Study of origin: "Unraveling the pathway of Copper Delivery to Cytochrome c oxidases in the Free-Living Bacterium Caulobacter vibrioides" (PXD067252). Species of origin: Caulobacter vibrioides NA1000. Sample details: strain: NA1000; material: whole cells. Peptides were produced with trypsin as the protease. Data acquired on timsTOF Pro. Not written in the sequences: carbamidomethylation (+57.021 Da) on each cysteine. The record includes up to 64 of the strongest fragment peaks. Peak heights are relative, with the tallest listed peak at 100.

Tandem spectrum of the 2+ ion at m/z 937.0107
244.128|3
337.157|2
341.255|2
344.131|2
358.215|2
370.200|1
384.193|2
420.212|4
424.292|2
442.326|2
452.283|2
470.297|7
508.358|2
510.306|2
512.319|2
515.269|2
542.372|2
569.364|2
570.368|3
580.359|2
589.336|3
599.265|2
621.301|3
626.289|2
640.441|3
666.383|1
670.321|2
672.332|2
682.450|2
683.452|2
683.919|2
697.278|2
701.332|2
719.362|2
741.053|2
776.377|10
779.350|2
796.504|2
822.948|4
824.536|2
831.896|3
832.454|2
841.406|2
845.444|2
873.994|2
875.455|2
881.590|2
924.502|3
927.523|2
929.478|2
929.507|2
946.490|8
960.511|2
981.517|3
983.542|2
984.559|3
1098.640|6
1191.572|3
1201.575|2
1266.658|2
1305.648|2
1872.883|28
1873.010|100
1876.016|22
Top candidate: LDKIVLNMGIGEAVADSK
Reliability: almost certain
Modified residues: none
Precursor mass error: +2.2 ppm
Share of listed intensity explained: 50%
Protein match: Large ribosomal subunit protein uL5 (rplE, B8H4E6)
Protein positions: 37-54
Species: Caulobacter vibrioides
Precursor neutral mass: 1872.007 Da
Interpreted peaks:
  420.21 y4
  452.28 b4-H2O
  470.30 b4
  569.36 b5
  682.45 b6
  719.36 y7
  776.38 y8
  796.50 b7
  822.95 y16 2+
  927.52 b8
  946.49 y10
  984.56 b9
  1191.57 y12
  1266.66 b12-NH3
  1873.01 precursor